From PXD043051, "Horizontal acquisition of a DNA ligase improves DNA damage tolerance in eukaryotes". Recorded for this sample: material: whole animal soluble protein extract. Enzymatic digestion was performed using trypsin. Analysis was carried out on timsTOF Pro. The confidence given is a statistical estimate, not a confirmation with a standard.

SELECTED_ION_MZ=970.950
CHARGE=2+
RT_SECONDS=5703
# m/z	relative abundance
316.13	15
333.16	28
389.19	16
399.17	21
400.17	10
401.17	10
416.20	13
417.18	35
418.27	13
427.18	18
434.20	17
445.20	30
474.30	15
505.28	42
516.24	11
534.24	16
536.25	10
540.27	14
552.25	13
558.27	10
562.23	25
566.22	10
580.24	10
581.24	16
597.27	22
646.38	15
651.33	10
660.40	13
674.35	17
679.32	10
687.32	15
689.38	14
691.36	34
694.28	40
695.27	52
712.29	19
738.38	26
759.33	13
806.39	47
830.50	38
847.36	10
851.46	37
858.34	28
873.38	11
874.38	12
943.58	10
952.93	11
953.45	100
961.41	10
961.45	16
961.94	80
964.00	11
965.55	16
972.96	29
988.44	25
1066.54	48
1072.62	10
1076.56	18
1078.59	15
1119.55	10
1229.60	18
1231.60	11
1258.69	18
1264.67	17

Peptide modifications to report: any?
No modifications to list.

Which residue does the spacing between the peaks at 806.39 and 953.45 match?
gap=147.06; residue=phenylalanine (F); residue mass=147.07

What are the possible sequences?
QGFTYDYIFDWNMLK (confidence 99%)

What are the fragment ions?
316.13 [b3-17], 333.16 [b3], 416.20 [b4-18], 417.18 [b4-17], 434.20 [b4], 505.28 [y4], 580.24 [b5-17], 597.27 [b5], 691.36 [y5], 694.28 [b6-18], 695.27 [b6-17], 712.29 [b6], 806.39 [y6], 858.34 [b7-17], 953.45 [y7], 961.94 [prec-18(2+)], 988.44 [b8], 1066.54 [y8], 1229.60 [y9]

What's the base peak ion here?
Peak at m/z 953.45, assigned y7: the last 7 residues (FDWNMLK), charge 1+.

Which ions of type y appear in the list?
y4, y5, y6, y7, y8 and y9.

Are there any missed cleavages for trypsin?
Missed sites: 0.